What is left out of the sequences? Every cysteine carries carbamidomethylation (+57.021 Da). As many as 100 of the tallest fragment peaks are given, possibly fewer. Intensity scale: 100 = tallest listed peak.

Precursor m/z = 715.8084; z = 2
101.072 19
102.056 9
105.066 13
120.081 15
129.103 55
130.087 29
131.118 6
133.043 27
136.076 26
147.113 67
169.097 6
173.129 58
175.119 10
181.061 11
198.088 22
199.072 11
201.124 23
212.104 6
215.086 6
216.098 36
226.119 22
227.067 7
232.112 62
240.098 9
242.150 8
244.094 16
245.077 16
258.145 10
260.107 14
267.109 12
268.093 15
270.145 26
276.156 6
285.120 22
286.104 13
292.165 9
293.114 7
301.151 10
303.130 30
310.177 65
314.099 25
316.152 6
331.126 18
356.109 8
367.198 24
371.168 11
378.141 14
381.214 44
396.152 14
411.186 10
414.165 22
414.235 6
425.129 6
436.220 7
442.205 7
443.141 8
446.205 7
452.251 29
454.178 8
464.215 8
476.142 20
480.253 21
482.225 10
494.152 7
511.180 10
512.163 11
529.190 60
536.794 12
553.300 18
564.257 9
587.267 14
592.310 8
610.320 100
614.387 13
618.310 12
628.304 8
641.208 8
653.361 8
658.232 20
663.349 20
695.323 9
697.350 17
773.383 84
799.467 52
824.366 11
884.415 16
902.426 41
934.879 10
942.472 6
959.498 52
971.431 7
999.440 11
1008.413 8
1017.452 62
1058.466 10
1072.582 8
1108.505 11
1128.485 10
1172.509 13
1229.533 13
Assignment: [Gln->pyro-Glu]-QSSQDEYGTAAYK
Match confidence: firm
Mods: cyclisation to pyroglutamate on the N-terminus
Molecular formula: C61H87N15O25
Calculated mass: 1429.5998 Da
Explained intensity: 56%
Bond coverage: 11 of 12
From protein: Gelsolin-like protein 1 isoform X1 (LOC116300252, A0A6P8IE70)
What each peak is: y6+ (610.320); y7+ (773.383); y1+ (147.113); y2+ (310.177); y9+ (1017.452); b5+ (529.190); y1-H2O+ (129.103); y3+ (381.214); y8+ (902.426); int(SQ) (216.098); int(SSQ) (303.130); y4+ (452.251); y1-NH3+ (130.087); Imm-Y (136.076); b4+ (414.165); int(SSQ-H2O) (285.120); int(SQ-H2O) (198.088); b6+ (658.232); Imm-Q (101.072); int(SQD) (331.126); y5+ (553.300); int(DE) (245.077); y8-H2O+ (884.415); int(QD) (244.094); b3-H2O+ (268.093); b4-H2O+ (396.152); b3+ (286.104); y9-H2O+ (999.440); b5-NH3+ (512.163); b2+ (199.072); b2-H2O+ (181.061); int(GTAA) (301.151); y10-NH3+ (1128.485); b5-H2O+ (511.180); Imm-E (102.056); y10-H2O++ (564.257); y2-H2O+ (292.165); b6-NH3+ (641.208); y6-H2O+ (592.310); int(EY) (293.114); int(DE-H2O) (227.067)

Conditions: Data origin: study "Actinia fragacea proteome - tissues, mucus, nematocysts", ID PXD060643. In terms of species, the sample is from Actinia fragacea. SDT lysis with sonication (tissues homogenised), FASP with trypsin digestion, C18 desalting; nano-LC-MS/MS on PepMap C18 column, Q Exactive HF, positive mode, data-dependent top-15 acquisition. The sample: extract: SDT buffer protein extract, trypsin digest. Enzyme used for proteolysis: trypsin. Peptides were fragmented with HCD and the spectra were recorded on Q Exactive HF.